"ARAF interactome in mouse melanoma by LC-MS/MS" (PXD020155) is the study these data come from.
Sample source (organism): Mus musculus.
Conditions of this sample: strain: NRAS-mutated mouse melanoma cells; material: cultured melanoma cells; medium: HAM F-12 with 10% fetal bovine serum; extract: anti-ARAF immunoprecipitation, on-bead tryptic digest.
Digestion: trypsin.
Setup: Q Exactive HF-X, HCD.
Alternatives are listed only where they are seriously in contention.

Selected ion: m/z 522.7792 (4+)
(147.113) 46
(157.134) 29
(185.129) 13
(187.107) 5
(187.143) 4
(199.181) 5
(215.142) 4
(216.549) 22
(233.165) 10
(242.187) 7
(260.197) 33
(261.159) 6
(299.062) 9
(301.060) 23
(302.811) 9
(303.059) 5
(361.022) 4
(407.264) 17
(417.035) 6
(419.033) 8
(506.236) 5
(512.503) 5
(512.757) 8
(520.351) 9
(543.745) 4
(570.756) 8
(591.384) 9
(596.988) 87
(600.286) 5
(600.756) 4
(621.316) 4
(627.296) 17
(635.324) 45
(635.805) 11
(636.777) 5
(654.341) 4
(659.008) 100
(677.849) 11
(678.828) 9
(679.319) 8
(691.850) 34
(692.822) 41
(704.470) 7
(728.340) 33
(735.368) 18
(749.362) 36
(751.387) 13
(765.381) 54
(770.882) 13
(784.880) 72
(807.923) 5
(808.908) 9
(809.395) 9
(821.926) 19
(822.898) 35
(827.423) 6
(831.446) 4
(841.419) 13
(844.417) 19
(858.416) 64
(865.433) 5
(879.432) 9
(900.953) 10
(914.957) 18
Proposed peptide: LADYRYGREEMLALFLK (99%)
Modified residues: none | Molecular formula: C96H150N24O26S | Error: +0.1 ppm | Explained intensity: 53% | Cleavages seen: 10 of 16 | Protein: GRB10-interacting GYF protein 2 (Gigyf2, Q6Y7W8) | Position in protein: 38-54 | Measured neutral mass: 2087.088 Da | Order not shown by the fragments: Y4-E10
Matched peaks:
147.113: y1 +K
260.197: y2 +L
407.264: y3 +F
520.351: y4 +L
591.384: y5 +A
704.470: y6 +L
596.988: y14(3+)
635.324: y15(3+) +D
659.008: y16(3+) +A
185.129: b2 +LA
627.296: b10(2+)
692.822: b11(2+) +M
749.362: b12(2+) +L
784.880: b13(2+) +A
841.419: b14(2+) +L
914.957: b15(2+) +F
242.187: y2-H2O
157.134: a2
233.165: int LF-CO
261.159: int LF
506.236: int ADYR